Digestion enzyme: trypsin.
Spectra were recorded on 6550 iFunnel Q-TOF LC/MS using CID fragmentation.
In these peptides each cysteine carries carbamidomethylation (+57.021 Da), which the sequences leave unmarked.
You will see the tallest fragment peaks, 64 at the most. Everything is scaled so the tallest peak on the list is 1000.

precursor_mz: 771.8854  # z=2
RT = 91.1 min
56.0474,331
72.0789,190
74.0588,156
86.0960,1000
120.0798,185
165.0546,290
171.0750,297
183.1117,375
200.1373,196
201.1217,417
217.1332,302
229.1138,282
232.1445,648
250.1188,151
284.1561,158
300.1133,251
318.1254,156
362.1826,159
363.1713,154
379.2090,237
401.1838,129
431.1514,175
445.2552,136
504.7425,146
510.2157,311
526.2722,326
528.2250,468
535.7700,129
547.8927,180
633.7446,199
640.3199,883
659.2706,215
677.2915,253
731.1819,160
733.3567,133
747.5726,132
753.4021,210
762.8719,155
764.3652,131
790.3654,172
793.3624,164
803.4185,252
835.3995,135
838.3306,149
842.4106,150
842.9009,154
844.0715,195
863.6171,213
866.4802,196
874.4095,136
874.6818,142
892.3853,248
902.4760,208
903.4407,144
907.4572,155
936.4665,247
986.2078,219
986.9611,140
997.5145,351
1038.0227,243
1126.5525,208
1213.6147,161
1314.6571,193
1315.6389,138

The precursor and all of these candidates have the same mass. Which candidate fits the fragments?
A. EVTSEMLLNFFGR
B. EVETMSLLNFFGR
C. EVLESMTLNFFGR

The answer is A, EVTSEMLLNFFGR.

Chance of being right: 99%
Peak identities: imm V 72.0789 | imm T 74.0588 | imm L/I 86.0960 | imm F 120.0798 | a2 201.1217 | b2 229.1138 | y2 232.1445 | y3-17 362.1826 | y3 379.2090 | y4 526.2722 | b5-18 528.2250 | y5 640.3199 | b6-18 659.2706 | b6 677.2915 | y6 753.4021 | prec-18^2+ 762.8719 | b7 790.3654 | y7 866.4802 | b8 903.4407 | y8 997.5145 | y9 1126.5525 | y10 1213.6147 | y11 1314.6571